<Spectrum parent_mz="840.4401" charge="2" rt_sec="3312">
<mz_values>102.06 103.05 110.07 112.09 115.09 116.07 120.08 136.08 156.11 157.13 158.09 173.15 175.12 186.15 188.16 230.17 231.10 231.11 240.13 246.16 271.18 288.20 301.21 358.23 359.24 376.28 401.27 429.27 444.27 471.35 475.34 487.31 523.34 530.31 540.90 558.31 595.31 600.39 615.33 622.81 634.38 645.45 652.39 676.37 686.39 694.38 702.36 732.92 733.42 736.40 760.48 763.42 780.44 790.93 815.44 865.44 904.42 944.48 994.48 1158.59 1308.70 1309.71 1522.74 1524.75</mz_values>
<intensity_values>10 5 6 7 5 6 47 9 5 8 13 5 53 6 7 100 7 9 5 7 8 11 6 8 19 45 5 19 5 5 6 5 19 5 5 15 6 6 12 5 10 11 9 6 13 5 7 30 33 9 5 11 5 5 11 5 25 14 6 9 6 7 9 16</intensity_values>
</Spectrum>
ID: (+229.16)-DLK(+100.02)EEFTEALR
Certainty: 90%
Close rivals: none in contention
PTMs: a TMT 6/10/11-plex tag on the N-terminus and succinylation on K3 | Calculated monoisotopic mass: 1678.8617 Da | Error: +2.4 ppm | Bond coverage: 6 of 10 | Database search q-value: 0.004 | Source protein: Tripeptidyl-peptidase 2 (Tpp2, Q64514) | Residues: 1029-1039 | Precursor neutral mass: 1678.866 Da
Peak labels: E immonium 102.06, R-NH3 immonium 112.09, F immonium 120.08, y1-NH3 158.09, y1 175.12, whole tag 230.17, y2-NH3 271.18, y2 288.20, y3 359.24, b3 686.39, y6 736.40, b4 815.44, y7 865.44, b5 944.48, y8 994.48

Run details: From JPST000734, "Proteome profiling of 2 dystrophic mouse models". The analysed material came from Mus musculus. The digest was prepared with trypsin. The instrument was Q Exactive, and the fragmentation method was HCD.